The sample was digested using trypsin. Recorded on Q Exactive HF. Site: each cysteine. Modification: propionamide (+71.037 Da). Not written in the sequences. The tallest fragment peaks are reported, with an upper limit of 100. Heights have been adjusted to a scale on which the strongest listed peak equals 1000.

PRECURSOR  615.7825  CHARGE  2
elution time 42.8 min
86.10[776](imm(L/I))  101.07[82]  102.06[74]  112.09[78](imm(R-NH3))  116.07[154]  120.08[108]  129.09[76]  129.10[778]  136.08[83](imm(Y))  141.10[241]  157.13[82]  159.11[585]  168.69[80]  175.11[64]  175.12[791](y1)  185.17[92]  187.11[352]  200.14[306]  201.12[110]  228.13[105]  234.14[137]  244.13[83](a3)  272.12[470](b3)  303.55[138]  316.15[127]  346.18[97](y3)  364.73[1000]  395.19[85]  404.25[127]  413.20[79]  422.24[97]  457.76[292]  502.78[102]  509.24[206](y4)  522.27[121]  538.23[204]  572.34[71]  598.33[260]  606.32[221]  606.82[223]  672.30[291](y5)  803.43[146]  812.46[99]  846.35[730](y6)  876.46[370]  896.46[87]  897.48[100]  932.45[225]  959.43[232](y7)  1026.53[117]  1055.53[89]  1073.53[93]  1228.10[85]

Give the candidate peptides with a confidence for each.
1. GDVICYYGNR - 0.99

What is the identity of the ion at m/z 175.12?
The ion y1 accounts for m/z 175.12: the last residue (R), charge 1+.

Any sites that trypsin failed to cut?
No site was missed.

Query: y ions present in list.
y1, y3, y4, y5, y6 and y7.